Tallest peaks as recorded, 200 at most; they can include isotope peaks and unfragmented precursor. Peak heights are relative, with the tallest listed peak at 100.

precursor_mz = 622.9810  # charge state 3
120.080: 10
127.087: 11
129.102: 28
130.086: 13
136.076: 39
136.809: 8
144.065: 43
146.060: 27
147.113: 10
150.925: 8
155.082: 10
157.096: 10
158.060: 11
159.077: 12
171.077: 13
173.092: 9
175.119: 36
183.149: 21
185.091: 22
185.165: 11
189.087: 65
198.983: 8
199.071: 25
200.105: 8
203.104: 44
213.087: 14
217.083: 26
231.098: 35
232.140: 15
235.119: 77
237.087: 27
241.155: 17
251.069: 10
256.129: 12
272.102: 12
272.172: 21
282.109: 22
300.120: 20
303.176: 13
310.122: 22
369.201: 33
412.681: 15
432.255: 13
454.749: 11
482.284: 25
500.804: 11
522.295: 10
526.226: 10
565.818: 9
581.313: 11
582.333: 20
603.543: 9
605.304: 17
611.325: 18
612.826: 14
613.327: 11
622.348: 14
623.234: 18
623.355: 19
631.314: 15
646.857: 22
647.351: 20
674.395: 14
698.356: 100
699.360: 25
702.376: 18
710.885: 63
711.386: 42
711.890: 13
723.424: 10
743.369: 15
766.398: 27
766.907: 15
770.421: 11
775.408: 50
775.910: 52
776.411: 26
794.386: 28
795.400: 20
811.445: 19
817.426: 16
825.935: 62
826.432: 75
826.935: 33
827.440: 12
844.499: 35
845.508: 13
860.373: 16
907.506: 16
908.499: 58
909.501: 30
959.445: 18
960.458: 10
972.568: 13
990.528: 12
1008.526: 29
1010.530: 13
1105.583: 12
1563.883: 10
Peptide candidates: {"DTTEQERVPISELHGR": "confident"}
Modified residues: none | Molecular formula: C77H127N25O29 | Precursor error: -1.1 ppm | Matched intensity: 54% | Bond coverage: 14 of 15 | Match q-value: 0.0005 | Measured neutral mass: 1865.921 Da
Interpreted peaks: y6 698.356, y14^2 isotope 826.432, a2 189.087, y12^2 710.885, y14^2 825.935, y8 908.499, y13^2 isotope 775.910, y13^2 775.408, int TT 203.104, y12^2 isotope 711.386, y1 175.119, int TE 231.098, y3 369.201, y14^2 2nd isotope 826.935, y8 isotope 909.501, y13-18^2 766.398, b2 217.083, y13^2 2nd isotope 776.411, y4 482.284, y6 isotope 699.360, b2-18 199.071, int TT-18 185.091, y11^2 646.857, y10^2 582.333, b3-18 300.120, y7 811.445, y5 611.325, y12-17^2 702.376, b8 959.445, b7 860.373, y14-17^2 817.426, y2 232.140, int TE-18 213.087, y12^2 2nd isotope 711.890, y14^2 3rd isotope 827.440, y9-17 990.528, y8^2 454.749

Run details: The proteins underwent trypsin digestion.